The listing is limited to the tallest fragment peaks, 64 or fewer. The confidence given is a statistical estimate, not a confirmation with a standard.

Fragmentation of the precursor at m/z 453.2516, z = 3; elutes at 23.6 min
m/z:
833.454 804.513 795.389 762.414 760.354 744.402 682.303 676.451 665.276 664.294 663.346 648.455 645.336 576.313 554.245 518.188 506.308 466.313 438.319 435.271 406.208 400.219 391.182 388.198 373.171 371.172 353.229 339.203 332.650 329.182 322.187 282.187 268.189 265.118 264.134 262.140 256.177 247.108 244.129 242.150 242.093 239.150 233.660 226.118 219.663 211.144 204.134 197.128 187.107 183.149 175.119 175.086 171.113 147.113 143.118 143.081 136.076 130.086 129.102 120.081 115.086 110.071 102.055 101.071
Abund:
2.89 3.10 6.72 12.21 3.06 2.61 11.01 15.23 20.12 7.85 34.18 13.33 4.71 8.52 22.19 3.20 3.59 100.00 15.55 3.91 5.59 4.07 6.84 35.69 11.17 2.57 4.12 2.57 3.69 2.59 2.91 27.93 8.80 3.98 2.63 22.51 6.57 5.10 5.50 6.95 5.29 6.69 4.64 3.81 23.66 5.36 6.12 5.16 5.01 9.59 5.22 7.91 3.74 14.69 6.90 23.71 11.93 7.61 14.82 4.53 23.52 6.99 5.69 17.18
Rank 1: VRPLPLQYEDK
Reliability: high, 90%
Mods: none
Molecular formula: C62H100N16O18
Theoretical neutral mass: 1356.7402 Da
Protein: Complement factor D (Cfd, P03953)
Location: 131-141
Organism: Mus musculus
Precursor neutral mass: 1356.733 Da
Peptide ends: one end was not made by the enzyme
Annotated peaks:
- imm(Q), 101.07
- imm(E), 102.06
- b2-NH3++, 120.08
- y1-H2O, 129.10
- y1-NH3, 130.09
- imm(Y), 136.08
- y1, 147.11
- int. PL-CO, 183.15
- int. PL, 211.14
- b4++, 233.66
- b2-NH3, 239.15
- int. LQ, 242.15
- y2-H2O, 244.13
- b2, 256.18
- y2, 262.14
- b5++, 282.19
- y5-H2O++, 332.65
- int. PLQ, 339.20
- b3, 353.23
- y3-H2O, 373.17
- y3, 391.18
- a4, 438.32
- b4, 466.31
- y4, 554.25
- a6, 648.46
- y5-H2O, 664.29
- y5-NH3, 665.28
- b6, 676.45
- y5, 682.30
- y6, 795.39
- b7, 804.51

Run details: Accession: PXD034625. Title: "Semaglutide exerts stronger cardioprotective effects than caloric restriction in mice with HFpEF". Organism(s): Mus musculus. Conditions of this sample: material: blood plasma. The enzyme used for digestion was trypsin. The data were collected using HCD fragmentation.